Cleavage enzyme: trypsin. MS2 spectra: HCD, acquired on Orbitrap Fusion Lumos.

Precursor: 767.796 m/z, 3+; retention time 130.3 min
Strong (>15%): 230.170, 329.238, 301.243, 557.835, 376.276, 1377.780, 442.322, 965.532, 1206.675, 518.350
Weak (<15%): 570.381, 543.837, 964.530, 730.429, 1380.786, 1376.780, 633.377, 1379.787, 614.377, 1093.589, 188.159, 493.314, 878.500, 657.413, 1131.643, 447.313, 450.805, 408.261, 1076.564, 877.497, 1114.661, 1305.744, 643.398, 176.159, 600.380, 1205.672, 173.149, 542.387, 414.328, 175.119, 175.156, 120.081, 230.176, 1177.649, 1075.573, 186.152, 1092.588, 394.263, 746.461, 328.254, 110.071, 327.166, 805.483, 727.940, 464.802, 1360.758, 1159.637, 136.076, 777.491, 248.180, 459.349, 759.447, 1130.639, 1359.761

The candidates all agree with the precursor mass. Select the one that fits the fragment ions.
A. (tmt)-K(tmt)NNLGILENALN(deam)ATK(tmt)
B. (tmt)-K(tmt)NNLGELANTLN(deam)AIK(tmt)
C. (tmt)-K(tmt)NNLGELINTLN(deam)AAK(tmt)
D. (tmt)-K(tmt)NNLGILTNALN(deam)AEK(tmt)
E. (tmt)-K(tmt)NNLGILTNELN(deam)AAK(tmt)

The answer is C.

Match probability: 0.99
What each peak is: 230.170 intact tag, 376.276 y1, 408.261 b3²⁺, 447.313 y2, 464.802 b4²⁺, 493.314 b5²⁺, 518.350 y3, 557.835 b6²⁺, 614.377 b7²⁺, 633.377 y4, 727.940 b9²⁺, 746.461 y5, 1114.661 b6